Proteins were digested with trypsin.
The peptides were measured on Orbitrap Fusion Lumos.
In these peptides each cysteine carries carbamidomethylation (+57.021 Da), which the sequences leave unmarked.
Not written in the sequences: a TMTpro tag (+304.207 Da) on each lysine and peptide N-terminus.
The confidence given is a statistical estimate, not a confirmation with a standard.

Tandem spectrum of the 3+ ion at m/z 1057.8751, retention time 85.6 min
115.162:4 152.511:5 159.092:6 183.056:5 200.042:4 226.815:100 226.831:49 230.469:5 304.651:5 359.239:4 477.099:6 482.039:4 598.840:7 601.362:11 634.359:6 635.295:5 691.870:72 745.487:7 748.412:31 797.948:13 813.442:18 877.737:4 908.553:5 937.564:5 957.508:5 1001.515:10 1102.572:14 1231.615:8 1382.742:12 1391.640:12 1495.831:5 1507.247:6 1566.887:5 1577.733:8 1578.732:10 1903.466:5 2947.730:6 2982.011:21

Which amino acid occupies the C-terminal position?
R = arginine.

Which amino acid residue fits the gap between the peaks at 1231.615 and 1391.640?
The separation is 160.025, consistent with cysteine (C) with carbamidomethylation at residue mass 160.031.

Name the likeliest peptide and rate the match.
RGLAYAPYADLVWCETSTPDLELAR, secure

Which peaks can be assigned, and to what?
W immonium 159.092, y3 359.239, b8(2+) 598.840, y5 601.362, b9(2+) 634.359, b10(2+) 691.870, b11(2+) 748.412, b12(2+) 797.948, y7 813.442, y9 1001.515, y10 1102.572, y11 1231.615, b10 1382.742, y12 1391.640, b11 1495.831, y13 1577.733, y13 M+1 1578.732